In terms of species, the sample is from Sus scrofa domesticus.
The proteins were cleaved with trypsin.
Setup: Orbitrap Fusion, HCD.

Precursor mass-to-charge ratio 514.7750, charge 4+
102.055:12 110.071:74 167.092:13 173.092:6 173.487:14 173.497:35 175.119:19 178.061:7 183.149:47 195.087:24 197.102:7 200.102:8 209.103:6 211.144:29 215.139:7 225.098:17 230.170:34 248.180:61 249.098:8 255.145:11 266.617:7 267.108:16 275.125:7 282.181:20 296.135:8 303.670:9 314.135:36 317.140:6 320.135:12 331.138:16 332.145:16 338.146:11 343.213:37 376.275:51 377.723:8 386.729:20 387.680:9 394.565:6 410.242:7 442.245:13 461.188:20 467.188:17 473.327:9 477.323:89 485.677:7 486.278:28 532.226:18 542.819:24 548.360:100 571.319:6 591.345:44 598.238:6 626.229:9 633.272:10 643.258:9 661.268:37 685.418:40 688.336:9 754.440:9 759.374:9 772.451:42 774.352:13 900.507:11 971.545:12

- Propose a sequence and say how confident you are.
  GHHEAELTPLAQSHATK[+229.1629]
Certainty: 0.99
Next best: none close

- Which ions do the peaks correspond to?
  immonium E 102.055, immonium H 110.071, a2 167.092, int AT 173.092, int PL-CO 183.149, b2 195.087, int SH-CO 197.102, int AQ 200.102, int HA 209.103, int PL 211.144, int LT 215.139, int SH 225.098, cleaved tag 230.170, int HE-H2O 249.098, b5^2+ 266.617, int HE 267.108, int HH 275.125, int PLA 282.181, int SHA 296.135, b3-H2O 314.135, int HEA-H2O 320.135, b6^2+ 331.138, b3 332.145, int HEA 338.146, y4^2+ 343.213, y1 376.275, y5-H2O^2+ 377.723, y5^2+ 386.729, b7^2+ 387.680, y9^3+ 394.565, int PLAQ 410.242, y6-NH3^2+ 442.245, b4 461.188, int HEAE 467.188, y2 477.323, y7^2+ 486.278, b5 532.226, y8^2+ 542.819, y3 548.360, y9^2+ 591.345, a6 633.272, b6-H2O 643.258, b6 661.268, y4 685.418, y5-H2O 754.440, y5 772.451, b7 774.352, y6 900.507, y7 971.545

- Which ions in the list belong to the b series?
  b2, b3, b4, b5, b6 and b7.

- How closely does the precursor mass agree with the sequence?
  Theoretical m/z = 514.7748, thus error = +0.4 ppm.